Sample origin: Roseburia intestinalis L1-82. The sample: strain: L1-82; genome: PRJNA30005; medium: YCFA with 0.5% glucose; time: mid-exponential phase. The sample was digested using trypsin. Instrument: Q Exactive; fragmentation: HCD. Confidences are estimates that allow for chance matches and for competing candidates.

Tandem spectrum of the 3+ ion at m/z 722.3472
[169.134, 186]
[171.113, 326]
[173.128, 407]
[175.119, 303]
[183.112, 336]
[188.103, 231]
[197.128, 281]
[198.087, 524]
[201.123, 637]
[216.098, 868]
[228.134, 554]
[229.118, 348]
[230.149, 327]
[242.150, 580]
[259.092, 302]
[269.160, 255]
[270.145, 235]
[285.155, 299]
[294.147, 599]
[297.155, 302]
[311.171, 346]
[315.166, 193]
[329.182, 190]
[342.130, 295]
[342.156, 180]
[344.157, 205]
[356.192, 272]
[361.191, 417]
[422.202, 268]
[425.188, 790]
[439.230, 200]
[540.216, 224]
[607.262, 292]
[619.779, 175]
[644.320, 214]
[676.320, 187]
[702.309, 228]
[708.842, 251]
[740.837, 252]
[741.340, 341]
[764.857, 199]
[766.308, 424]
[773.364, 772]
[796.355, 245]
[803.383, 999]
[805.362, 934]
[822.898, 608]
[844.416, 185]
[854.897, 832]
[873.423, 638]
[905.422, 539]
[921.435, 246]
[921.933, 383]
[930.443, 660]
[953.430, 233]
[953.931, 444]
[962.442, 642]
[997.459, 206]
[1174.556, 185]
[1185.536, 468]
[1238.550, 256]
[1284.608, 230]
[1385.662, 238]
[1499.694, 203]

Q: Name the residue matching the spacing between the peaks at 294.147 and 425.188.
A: Difference 131.041, in line with methionine (M) (residue mass 131.040).

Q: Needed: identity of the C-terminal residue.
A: Lysine [K].

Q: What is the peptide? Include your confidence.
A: AGINTVEELTNRTPEDMM(ox)K
Estimated confidence: probable

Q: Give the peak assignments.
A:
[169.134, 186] unknown
[171.113, 326] unknown
[173.128, 407] unknown
[175.119, 303] unknown
[183.112, 336] unknown
[188.103, 231] unknown
[197.128, 281] unknown
[198.087, 524] unknown
[201.123, 637] unknown
[216.098, 868] unknown
[228.134, 554] unknown
[229.118, 348] unknown
[230.149, 327] y2-CH4SO+
[242.150, 580] b3+
[259.092, 302] unknown
[269.160, 255] unknown
[270.145, 235] unknown
[285.155, 299] int(GIN)
[294.147, 599] y2+
[297.155, 302] int(NTV-H2O)
[311.171, 346] int(INT-H2O)
[315.166, 193] int(NTV)
[329.182, 190] int(INT)
[342.130, 295] int(PED)
[342.156, 180] unknown
[344.157, 205] unknown
[356.192, 272] b4+
[361.191, 417] y3-CH4SO+
[422.202, 268] unknown
[425.188, 790] y3+
[439.230, 200] b5-H2O+
[540.216, 224] y4+
[607.262, 292] unknown
[619.779, 175] y10++
[644.320, 214] y11-CH4SO++
[676.320, 187] y11++
[702.309, 228] y6-CH4SO+
[708.842, 251] y12-CH4SO++
[740.837, 252] y12++
[741.340, 341] y12++ M+1
[764.857, 199] unknown
[766.308, 424] y6+
[773.364, 772] y13-CH4SO++
[796.355, 245] y13-H2O++
[803.383, 999] unknown
[805.362, 934] y13++
[822.898, 608] y14-CH4SO++
[844.416, 185] unknown
[854.897, 832] y14++
[873.423, 638] y15-CH4SO++
[905.422, 539] y15++
[921.435, 246] unknown
[921.933, 383] unknown
[930.443, 660] y16-CH4SO++
[953.430, 233] y16-H2O++
[953.931, 444] y16-NH3++
[962.442, 642] y16++
[997.459, 206] unknown
[1174.556, 185] y10-CH4SO+
[1185.536, 468] unknown
[1238.550, 256] y10+
[1284.608, 230] unknown
[1385.662, 238] unknown
[1499.694, 203] unknown

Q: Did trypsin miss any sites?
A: It contains 1, located after R12.

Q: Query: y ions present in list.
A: y2, y3, y4, y6, y10, y11, y12, y13, y14, y15 and y16.